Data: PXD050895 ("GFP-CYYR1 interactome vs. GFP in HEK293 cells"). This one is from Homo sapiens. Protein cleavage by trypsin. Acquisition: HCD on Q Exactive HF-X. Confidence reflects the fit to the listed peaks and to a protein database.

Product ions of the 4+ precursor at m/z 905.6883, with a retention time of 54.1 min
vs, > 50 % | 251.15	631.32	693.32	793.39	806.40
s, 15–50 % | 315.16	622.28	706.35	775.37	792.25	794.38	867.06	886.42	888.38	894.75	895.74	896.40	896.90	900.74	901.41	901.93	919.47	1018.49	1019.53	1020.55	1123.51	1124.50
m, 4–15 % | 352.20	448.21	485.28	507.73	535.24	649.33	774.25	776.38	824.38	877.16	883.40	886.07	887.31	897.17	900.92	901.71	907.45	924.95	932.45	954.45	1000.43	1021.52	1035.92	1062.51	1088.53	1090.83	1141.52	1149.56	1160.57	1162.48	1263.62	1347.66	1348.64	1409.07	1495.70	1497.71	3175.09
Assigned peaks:
  251.15 b2
  352.20 b3
  448.21 y4
  535.24 y5
  622.28 y6
  693.32 y7
  806.40 y8
  867.06 b21+++
  877.16 y30++++
  900.74 b22+++
  900.92 precursor-H2O++++
  924.95 b15++
  954.45 y17++
  1020.55 y10
  1123.51 y29+++
  1149.56 y11
  1263.62 y12
  1497.71 y14
Leading candidate: LHTFESHKDEIFQVHWSPHNETILASSGTDR picked at isotope +1 - 85%
PTMs: none | Share of listed intensity explained: 33% | Cleavages seen: 15 of 30 | Measured neutral mass: 3618.724 Da (M+1 peak) | Order taken from the database: F4-V14, W16-S17, P18-H19, G28-R31